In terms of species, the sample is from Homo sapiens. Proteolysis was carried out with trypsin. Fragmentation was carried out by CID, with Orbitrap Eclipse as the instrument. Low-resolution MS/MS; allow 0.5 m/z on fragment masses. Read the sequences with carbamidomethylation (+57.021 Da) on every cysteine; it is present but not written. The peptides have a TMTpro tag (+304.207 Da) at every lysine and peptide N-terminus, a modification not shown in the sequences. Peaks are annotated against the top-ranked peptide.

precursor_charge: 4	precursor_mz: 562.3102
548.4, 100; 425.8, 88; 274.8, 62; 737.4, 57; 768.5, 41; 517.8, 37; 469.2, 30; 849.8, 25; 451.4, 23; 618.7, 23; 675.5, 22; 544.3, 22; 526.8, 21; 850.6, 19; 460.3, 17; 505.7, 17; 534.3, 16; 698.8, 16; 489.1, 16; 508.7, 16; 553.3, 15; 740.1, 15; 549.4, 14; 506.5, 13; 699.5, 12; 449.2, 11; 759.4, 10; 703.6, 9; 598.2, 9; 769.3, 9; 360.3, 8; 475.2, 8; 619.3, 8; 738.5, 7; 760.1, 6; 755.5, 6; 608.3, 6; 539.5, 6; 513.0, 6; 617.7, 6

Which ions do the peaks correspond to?
- y2^2, 274.8
- b5^2, 425.8
- y5^2, 449.2
- y1, 451.4
- b6^2, 469.2
- b7-18^2, 517.8
- b7^2, 526.8
- y2, 548.4
- y2+i, 549.4
- b8-18^2 or y7-18^2, 553.3
- y8^2, 598.2
- b3, 608.3
- b10^2, 675.5
- y10^2, 698.8
- b4, 737.4
- b4+i, 738.5
- b11^2, 740.1
- y11^2, 755.5
- y4, 768.5
- b13^2, 849.8
- b5, 850.6

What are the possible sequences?
1) MATELSDAILEGYPK, 99%

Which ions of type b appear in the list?
b3, b4, b5, b6, b7, b10, b11 and b13.

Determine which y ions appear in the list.
y1, y2, y4, y5, y8, y10 and y11.

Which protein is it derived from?
Homologous-pairing protein 2 homolog (PSMC3IP, Q9P2W1), residues 179 to 193.